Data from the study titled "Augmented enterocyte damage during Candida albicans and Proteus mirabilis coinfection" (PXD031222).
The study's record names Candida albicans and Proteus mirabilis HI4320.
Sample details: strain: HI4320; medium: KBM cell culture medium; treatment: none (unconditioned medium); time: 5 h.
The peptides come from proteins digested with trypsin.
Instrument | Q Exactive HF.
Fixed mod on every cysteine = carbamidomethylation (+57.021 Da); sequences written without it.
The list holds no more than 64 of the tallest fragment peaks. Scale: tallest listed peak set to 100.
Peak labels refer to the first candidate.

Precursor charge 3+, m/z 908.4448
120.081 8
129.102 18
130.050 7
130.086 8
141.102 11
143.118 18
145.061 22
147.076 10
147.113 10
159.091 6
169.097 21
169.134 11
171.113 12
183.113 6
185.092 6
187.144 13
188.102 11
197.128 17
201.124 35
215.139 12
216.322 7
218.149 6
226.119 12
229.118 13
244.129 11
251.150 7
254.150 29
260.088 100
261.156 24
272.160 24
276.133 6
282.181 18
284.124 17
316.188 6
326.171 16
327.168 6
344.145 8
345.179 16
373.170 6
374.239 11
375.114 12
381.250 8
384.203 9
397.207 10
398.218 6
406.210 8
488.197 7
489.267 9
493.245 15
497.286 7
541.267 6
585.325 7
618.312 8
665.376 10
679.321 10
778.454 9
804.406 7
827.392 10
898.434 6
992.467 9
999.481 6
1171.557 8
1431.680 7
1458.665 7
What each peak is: y1 = 147.113 | y2 = 261.156 | y3 = 374.239 | y4 = 489.267 | y5 = 618.312 | y7 = 804.406 | y9 = 992.467 | b2 = 145.061 | b3 = 260.088 | b4 = 373.170 | b5 = 488.197 | y1-18 = 129.102 | y1-17 = 130.086 | y2-17 = 244.129 | a4 = 345.179 | TLG-18 internal = 254.150 | TLG internal = 272.160 | PAI internal = 282.181 | DPA internal = 284.124 | IDP internal = 326.171 | DID internal = 344.145 | PAIV internal = 381.250 | VFH internal = 384.203 | IDPA internal = 397.207 | FHL internal = 398.218 | IVFH internal = 497.286 | PAIVFH internal = 665.376 | imm(F) = 120.081
Leading candidate: SGDIDPAIVFHLHDTLGMSVEDINK (very likely)
Modifications: none; Formula: C119H187N31O40S; Mass error: -5.4 ppm; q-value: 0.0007; Protein match: Acetate kinase (ackA, B4EZD9); Taxon: Proteus mirabilis; Observed mass: 2722.313 Da